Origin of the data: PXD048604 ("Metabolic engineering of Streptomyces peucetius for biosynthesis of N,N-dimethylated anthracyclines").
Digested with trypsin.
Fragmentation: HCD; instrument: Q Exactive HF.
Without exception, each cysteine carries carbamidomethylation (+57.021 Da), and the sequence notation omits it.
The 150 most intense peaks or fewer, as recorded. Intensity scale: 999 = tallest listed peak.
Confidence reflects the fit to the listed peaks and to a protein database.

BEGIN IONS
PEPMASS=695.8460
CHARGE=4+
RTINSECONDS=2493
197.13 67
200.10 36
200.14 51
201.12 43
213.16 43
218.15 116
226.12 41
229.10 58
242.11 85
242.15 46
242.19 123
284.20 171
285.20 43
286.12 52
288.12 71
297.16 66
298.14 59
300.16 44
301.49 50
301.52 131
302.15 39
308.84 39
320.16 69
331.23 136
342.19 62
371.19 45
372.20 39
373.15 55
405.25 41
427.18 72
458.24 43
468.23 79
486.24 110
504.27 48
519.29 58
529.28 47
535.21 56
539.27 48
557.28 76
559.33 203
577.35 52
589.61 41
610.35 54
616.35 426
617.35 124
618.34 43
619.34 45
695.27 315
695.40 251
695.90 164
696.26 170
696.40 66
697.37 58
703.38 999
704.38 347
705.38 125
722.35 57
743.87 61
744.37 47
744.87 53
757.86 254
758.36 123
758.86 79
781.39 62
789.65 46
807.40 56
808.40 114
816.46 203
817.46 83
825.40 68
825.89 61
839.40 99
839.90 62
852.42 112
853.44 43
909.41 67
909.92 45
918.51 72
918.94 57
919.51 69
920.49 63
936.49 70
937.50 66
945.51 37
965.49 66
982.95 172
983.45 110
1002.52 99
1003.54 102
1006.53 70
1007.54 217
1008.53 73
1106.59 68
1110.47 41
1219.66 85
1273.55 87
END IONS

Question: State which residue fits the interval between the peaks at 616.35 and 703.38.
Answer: They sit 87.03 apart, and that matches serine (S) (residue mass 87.03).

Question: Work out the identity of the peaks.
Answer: 218.15 y2, 331.23 y3, 559.33 y5, 616.35 y6, 703.38 y7, 816.46 y8, 945.51 y9, 1002.52 y10, 242.19 b2, 405.25 b3, 722.35 b14(2+), 757.86 b15(2+), 839.40 b16(2+), 982.95 b19(2+), 200.14 y2-H2O, 201.12 y2-NH3, 200.10 internal-AQ, 229.10 internal-PM, 242.11 internal-SGP, 286.12 internal-GPM, 288.12 internal-TGE, 300.16 internal-GEI, 342.19 internal-PML, 373.15 internal-SGPM, 617.35 y6 isotope, 704.38 y7 isotope, 758.36 b15(2+) isotope, 758.86 b15(2+) 2nd isotope, 817.46 y8 isotope, 839.90 b16(2+) isotope, 983.45 b19(2+) isotope

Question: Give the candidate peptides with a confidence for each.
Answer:
- IKYGAQDISAHDSGAYTGEISGPMLAK - secure, 99%

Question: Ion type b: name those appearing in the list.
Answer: b2, b3, b14, b15, b16 and b19.

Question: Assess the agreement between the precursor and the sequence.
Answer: Calculated m/z: 695.8445; error: +2.2 ppm.